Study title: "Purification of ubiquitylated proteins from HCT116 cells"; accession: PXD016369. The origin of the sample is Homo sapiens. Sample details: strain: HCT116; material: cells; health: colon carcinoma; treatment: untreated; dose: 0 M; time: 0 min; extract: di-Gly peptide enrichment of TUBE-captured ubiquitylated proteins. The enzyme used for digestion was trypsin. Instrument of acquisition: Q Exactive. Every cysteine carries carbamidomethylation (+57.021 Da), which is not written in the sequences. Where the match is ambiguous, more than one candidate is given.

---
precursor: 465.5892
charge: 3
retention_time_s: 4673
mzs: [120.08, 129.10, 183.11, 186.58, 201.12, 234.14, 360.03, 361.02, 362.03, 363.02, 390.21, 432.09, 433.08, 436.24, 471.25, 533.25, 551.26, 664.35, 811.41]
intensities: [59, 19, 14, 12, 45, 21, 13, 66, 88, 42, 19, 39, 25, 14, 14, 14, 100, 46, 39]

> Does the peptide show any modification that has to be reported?
Yes (a diglycine remnant of ubiquitin on K4).

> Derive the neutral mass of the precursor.
Computed: 1393.746 Da. Method: (m/z − 1.00728) × 3.

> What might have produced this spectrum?
IDLK(+114.04)FIDTTSK
How sure: 0.99

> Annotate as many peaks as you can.
551.26 (y5), 120.08 (immonium F), 664.35 (y6), 201.12 (a2), 811.41 (y7), 234.14 (y2), 390.21 (int. K(+114.04)F), 129.10 (y1-H2O), 533.25 (y5-H2O), 471.25 (b7-H2O(2+)), 436.24 (y4)

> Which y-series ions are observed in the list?
y2, y4, y5, y6 and y7.